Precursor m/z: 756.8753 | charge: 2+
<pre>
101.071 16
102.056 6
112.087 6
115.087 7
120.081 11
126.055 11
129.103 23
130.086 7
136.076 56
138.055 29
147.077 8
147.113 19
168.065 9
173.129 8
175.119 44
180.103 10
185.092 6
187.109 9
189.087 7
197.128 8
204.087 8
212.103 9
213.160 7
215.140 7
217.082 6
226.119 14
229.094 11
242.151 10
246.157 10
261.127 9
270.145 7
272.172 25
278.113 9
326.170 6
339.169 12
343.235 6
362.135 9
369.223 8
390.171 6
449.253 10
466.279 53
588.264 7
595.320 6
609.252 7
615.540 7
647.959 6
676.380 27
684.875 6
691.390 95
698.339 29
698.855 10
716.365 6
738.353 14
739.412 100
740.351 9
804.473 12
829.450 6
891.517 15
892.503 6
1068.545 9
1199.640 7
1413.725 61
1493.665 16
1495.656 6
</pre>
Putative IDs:
1. DTYNQSIPQPPPR (confidence 99%)
Calculated mass: 1511.7369 Da; Matched intensity: 34%; Source protein: PWWP domain-containing protein 2A (PWWP2A, Q96N64); Precursor neutral mass: 1511.736 Da; Order taken from the database: D1-T2, Y3-S6, P8-Q9
Fragment annotation:
ion	m/z
imm. Q	101.071
imm. R-NH3	112.087
imm. Y	136.076
y1	175.119
a2	189.087
b2	217.082
y2	272.172
b3-H2O	362.135
y3	369.223
y4-NH3	449.253
y4	466.279
y6	691.390
y7	804.473

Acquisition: The sample was obtained from Homo sapiens. Recorded for this sample: strain: HCT116 RAD21-mAID-mClover OsTIR1; material: chromatin-bound protein immunoprecipitate. The digestion used trypsin. What were the spectra measured on? Q Exactive. Processing: isotope clusters collapsed and converted to charge 1; other peaks left as measured.